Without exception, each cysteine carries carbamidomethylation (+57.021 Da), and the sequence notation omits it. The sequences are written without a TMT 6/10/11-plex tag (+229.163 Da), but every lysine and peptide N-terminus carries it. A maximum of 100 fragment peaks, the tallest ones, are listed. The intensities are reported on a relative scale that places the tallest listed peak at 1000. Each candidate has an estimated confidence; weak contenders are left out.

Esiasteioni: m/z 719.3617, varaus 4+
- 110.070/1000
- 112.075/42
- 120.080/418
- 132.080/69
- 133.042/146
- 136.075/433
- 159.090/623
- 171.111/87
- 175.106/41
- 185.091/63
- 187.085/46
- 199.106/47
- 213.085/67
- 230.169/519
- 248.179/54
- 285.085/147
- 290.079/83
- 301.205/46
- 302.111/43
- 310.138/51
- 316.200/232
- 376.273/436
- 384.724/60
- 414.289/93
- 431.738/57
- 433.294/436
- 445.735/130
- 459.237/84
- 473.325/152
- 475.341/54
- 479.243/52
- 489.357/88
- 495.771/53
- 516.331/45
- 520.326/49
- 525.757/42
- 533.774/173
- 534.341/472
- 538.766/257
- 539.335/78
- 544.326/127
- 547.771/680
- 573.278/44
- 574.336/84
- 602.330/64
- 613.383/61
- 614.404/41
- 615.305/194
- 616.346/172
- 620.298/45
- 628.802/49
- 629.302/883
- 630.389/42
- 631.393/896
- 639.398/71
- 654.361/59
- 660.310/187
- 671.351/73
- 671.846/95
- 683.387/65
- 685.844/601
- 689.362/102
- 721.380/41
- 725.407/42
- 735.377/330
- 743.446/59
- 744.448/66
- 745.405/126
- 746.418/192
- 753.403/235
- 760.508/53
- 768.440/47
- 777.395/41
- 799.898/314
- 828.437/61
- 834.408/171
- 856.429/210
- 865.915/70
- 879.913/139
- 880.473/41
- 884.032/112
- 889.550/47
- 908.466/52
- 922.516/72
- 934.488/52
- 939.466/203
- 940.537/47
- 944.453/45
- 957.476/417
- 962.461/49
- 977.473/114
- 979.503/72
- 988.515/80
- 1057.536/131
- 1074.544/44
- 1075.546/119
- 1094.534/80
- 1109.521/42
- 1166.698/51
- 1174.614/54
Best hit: NDGGSPVTHYIVECLAWDPTGK
Probability correct: 0.99
Chemical formula: C122[13C]8H198N30[15N]2O39S; Monoisotopic mass: 2873.4424 Da; Precursor error: -8.6 ppm; Matched intensity: 66%; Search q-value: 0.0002; Residues whose order the peaks leave open: N1-D2, P6-V7, L15-W17
Explained peaks: 110.07 imm(H); 631.39 y4; 629.30 b10++; 547.77 b9++; 159.09 imm(W); 685.84 b11++; 230.17 tag ion; 534.34 y3; 433.29 y2; 376.27 y1; 136.08 imm(Y); 957.48 b8; 735.38 b12++; 799.90 b13++; 538.77 b9-H2O++; 316.20 y4++; 856.43 b7; 939.47 b8-H2O; 746.42 y5; 660.31 b5; 133.04 imm(C(cam)); 879.91 b14++; 171.11 int PT-CO; 459.24 b2; 290.08 int EC; 1094.53 b9; 213.09 int DP; 185.09 int SP; 828.44 a7; 613.38 y4-H2O; 199.11 int PT; 516.33 y3-H2O; 620.30 b10-H2O++; 573.28 b4; 302.11 int WD

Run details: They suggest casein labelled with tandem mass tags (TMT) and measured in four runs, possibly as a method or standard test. Proteolysis: trypsin. Fragmentation technique: HCD.